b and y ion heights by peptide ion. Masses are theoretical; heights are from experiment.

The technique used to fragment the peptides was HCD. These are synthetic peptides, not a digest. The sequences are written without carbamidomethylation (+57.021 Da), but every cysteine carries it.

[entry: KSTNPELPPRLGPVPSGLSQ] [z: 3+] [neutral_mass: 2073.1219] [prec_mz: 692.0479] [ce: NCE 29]
Peak	mz	rel. int.	Ion
1	147.076	859	y1
2	234.108	899	y2
3	317.182	30	b3
4	431.225	30	b4
5	588.299	270	y6
6	645.862	30	b12(2+)
7	657.320	80	b6
8	694.388	40	b13(2+)
9	743.922	999	b14(2+)
10	770.404	200	b7
11	792.449	30	b15(2+)
12	835.965	140	b16(2+)
13	864.476	689	b17(2+)
14	921.018	749	b18(2+)
15	964.534	420	b19(2+)
$$$$

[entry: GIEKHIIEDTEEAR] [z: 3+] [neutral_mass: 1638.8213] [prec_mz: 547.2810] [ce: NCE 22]
Peak	mz	rel. int.	Ion
1	339.700	200	b6(2+)
2	396.242	400	b7(2+)
3	460.764	400	b8(2+)
4	504.241	200	y4
5	518.277	400	b9(2+)
6	565.309	200	b5
7	605.289	400	y5
8	678.393	599	b6
9	720.316	599	y6
10	735.365	799	y12(2+)
11	849.358	999	y7
$$$$

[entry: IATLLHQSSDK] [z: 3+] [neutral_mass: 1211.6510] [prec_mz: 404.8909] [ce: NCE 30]
Peak	mz	rel. int.	Ion
1	147.113	290	y1
2	185.128	340	b2
3	262.140	80	y2
4	286.176	120	b3
5	349.172	90	y3
6	351.164	490	y6(2+)
7	399.260	30	b4
8	407.706	450	y7(2+)
9	436.204	290	y4
10	464.248	340	y8(2+)
11	514.772	430	y9(2+)
12	533.780	70	b10(2+)
13	550.291	529	y10(2+)
14	564.262	460	y5
15	701.321	999	y6
16	814.405	639	y7
17	927.489	180	y8
$$$$

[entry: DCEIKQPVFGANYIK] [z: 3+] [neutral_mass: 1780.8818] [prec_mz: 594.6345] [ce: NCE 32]
Peak	mz	rel. int.	Ion
1	147.113	80	y1
2	260.197	40	y2
3	276.065	240	b2
4	387.676	50	b6(2+)
5	405.107	250	b3
6	406.719	60	y7(2+)
7	423.260	50	y3
8	436.203	130	b7(2+)
9	518.192	210	b4
10	537.303	70	y4
11	608.340	60	y5
12	646.286	90	b5
13	665.362	390	y6
14	774.345	539	b6
15	812.430	999	y7
16	911.499	60	y8
17	970.466	50	b8
18	1008.551	170	y9
$$$$

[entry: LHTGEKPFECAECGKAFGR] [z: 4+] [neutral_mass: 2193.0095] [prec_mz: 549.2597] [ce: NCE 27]
Peak	mz	rel. int.	Ion
1	251.150	340	b2
2	318.185	10	y6(2+)
3	352.198	40	b3
4	379.209	30	y3
5	398.200	60	y7(2+)
6	450.246	90	y4
7	498.240	20	y9(2+)
8	510.227	130	y13(3+)
9	520.264	20	b9(2+)
10	538.262	30	b5
11	552.926	30	y14(3+)
12	578.255	70	y10(2+)
13	595.940	10	y15(3+)
14	600.279	10	b10(2+)
15	614.947	140	y16(3+)
16	635.362	30	y6
17	635.798	10	b11(2+)
18	642.777	70	y11(2+)
19	648.629	999	y17(3+)
20	666.357	10	b6
21	694.316	40	y18(3+)
22	700.319	30	b12(2+)
23	716.311	50	y12(2+)
24	764.837	210	y13(2+)
25	795.393	20	y7
26	828.885	20	y14(2+)
$$$$

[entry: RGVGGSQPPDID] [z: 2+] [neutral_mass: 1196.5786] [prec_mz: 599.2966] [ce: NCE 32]
Peak	mz	rel. int.	Ion
1	134.045	10	y1
2	247.129	70	y2
3	313.198	10	b3
4	321.670	30	b7(2+)
5	370.196	40	b8(2+)
6	427.241	20	b5
7	459.209	70	y4
8	476.236	20	b10(2+)
9	514.273	60	b6
10	532.778	50	b11(2+)
11	556.261	569	y5
12	642.332	999	b7
13	739.385	30	b8
14	951.464	310	b10
$$$$

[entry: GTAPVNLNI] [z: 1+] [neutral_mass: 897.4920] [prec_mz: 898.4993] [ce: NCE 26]
Peak	mz	rel. int.	Ion
1	246.145	90	y2
2	327.166	30	b4
3	426.235	60	b5
4	473.272	110	y4
5	540.278	100	b6
6	653.362	370	b7
7	669.393	999	y6
8	740.430	190	y7
9	767.405	120	b8
$$$$

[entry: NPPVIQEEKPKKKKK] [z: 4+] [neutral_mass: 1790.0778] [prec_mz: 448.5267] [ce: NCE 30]
Peak	mz	rel. int.	Ion
1	147.113	60	y1
2	212.103	120	b2
3	378.776	60	y6(2+)
4	408.224	60	b4
5	442.824	80	y7(2+)
6	461.961	50	y11(3+)
7	507.345	110	y8(2+)
8	527.335	999	y13(3+)
9	571.866	150	y9(2+)
10	635.896	240	y10(2+)
11	692.438	430	y11(2+)
12	741.972	110	y12(2+)
13	756.545	50	y6
$$$$